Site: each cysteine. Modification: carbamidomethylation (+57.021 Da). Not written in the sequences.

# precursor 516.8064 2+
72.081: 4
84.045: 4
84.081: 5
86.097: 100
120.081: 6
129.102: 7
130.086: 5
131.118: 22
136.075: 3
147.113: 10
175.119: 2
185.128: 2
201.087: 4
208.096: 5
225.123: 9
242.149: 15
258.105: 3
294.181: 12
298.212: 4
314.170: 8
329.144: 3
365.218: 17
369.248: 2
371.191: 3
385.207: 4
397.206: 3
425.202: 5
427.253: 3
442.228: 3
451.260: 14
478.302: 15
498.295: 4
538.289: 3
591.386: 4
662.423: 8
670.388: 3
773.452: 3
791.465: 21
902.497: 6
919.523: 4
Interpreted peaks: 84.045 is Imm-E-H2O | 84.081 is Imm-K-NH3 | 86.097 is Imm-L/I | 120.081 is Imm-F | 129.102 is y1-H2O | 130.086 is y1-NH3 | 147.113 is y1 | 185.128 is internal-AI | 201.087 is internal-EA | 225.123 is b2-NH3 | 242.149 is b2 | 258.105 is internal-QE | 294.181 is y2 | 298.212 is internal-AII | 314.170 is internal-EAI | 329.144 is internal-QEA | 365.218 is y3 | 369.248 is internal-AIIA | 371.191 is b3 | 425.202 is b4-NH3 | 427.253 is internal-EAII | 442.228 is b4 | 451.260 is y8-H2O^2 | 478.302 is y4 | 538.289 is b5-NH3 | 591.386 is y5 | 662.423 is y6 | 773.452 is y7-H2O | 791.465 is y7 | 902.497 is y8-NH3 | 919.523 is y8
What it could be:
* IQEAIIAFK: confident, 99%
PTMs: none
Chemical formula: C49H81N11O13
Error: -3.2 ppm
Matched intensity: 86%
Bonds covered: 8 of 8
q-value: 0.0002
From protein: Putative lipoprotein (PBR_2359, D8DU84)
Position in protein: 212-220
Organism: Segatella baroniae
Observed mass: 1031.598 Da

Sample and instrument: Origin (species): Segatella baroniae B14. The sample: strain: B14; material: cells; medium: M2-B. Digested with trypsin. Measured on Q Exactive HF (HCD).